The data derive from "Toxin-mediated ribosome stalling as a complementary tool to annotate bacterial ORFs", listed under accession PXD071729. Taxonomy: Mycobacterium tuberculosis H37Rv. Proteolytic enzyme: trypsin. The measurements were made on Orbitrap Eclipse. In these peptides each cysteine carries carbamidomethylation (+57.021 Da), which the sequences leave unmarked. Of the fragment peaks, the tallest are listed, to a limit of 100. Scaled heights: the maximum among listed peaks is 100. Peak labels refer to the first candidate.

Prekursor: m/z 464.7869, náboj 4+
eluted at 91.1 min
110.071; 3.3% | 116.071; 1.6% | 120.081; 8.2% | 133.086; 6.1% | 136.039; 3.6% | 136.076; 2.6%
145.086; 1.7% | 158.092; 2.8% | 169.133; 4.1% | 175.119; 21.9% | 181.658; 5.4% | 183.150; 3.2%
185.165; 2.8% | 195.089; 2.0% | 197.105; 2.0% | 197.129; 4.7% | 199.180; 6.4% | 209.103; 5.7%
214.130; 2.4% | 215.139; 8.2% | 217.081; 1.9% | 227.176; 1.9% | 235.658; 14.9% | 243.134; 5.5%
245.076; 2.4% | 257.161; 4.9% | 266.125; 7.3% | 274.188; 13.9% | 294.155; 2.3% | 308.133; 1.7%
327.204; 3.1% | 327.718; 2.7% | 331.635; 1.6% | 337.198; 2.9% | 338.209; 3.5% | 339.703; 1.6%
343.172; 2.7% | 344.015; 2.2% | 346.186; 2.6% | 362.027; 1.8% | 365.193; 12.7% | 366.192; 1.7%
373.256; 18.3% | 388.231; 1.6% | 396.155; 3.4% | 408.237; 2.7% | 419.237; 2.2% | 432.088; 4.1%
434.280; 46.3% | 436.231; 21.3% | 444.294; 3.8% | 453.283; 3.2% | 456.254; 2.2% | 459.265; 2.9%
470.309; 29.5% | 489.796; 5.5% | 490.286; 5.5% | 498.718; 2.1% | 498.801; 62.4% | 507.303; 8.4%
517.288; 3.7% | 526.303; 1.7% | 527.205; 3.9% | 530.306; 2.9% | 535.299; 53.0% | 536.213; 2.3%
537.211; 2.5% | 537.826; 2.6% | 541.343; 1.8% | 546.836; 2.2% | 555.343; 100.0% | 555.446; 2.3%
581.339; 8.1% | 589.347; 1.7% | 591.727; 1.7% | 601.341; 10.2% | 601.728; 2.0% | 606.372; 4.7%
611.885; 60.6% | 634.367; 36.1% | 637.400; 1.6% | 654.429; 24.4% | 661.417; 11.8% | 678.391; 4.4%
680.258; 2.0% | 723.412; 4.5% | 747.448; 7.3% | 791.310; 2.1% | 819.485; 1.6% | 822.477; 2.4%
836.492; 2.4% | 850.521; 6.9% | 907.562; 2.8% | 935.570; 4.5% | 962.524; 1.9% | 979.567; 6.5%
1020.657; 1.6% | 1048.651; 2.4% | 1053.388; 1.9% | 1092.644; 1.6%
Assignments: 175.12 = y1 +R | 274.19 = y2 +V | 444.29 = y4 +GL | 654.43 = y6 +PI | 327.72 = y6(2+) | 434.28 = y8(2+) +GR | 498.80 = y9(2+) +E | 555.34 = y10(2+) +L | 611.89 = y11(2+) +I | 661.42 = y12(2+) +V | 209.10 = b2 +AH | 266.13 = b3 +G | 365.19 = b4 +V | 436.23 = b5 +A | 535.30 = b6 +V | 634.37 = b7 +V | 747.45 = b8 +I | 158.09 = y1-NH3 | 257.16 = y2-NH3 | 637.40 = y6-NH3 | 850.52 = y8-NH3 | 979.57 = y9-NH3 | 489.80 = y9-H2O(2+) | 490.29 = y9-NH3(2+) | 1092.64 = y10-NH3 | 546.84 = y10-NH3(2+) | 517.29 = b6-H2O | 337.20 = a4 | 408.24 = a5 | 507.30 = a6 | 606.37 = a7 | 195.09 = internal-HG | 199.18 = internal-IL-CO | 214.13 = internal-GR | 215.14 = internal-LE-CO | 227.18 = internal-IL | 243.13 = internal-LE | 294.16 = internal-HGV | 327.20 = internal-GVAV | 343.17 = internal-EGR | 456.25 = internal-LEGR | 110.07 = Imm-H
ID: AHGVAVVILEGRPIGLVR, 99%
Elemental formula: C84H146N26O21
Calculated mass: 1855.1156 Da
Matched intensity: 72%
Bonds covered: 13 of 17
Precursor neutral mass: 1855.118 Da